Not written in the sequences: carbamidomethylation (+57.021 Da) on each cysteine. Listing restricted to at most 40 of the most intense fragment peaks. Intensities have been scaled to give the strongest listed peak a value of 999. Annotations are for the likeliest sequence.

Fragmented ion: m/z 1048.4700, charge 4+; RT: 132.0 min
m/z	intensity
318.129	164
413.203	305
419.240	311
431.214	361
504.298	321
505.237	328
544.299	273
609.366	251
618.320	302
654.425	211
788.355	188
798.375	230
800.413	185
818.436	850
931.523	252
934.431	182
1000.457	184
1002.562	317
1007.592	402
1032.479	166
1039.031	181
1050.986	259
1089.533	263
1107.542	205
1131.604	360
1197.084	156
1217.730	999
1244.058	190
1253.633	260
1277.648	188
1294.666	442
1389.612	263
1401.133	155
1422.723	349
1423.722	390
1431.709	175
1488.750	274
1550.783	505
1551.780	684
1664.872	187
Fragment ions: 419.24 is y3 | 413.20 is y10+++ | 798.38 is y14++ | 1000.46 is y18++ | 1050.99 is y19++ | 1244.06 is y22++ | 788.36 is b8 | 1032.48 is b10 | 1389.61 is b13 | 431.21 is y7-NH3++
What it could be:
1) GADPFKGDPFQNDPFAEQQ[+0.9840]TTSTDPFGGDPFKESDPFR (prob. 25%)
2) GADPFKGDPFQNDPFAEQ[+0.9840]QTTSTDPFGGDPFKESDPFR (prob. 25%)
3) GADPFKGDPFQNDPFAEQQTTSTDPFGGDPFKESDPFR picked at isotope +1 (prob. 10%)
4) anything else (prob. 40%)

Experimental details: Taxonomy: Homo sapiens. Fragmentation = HCD.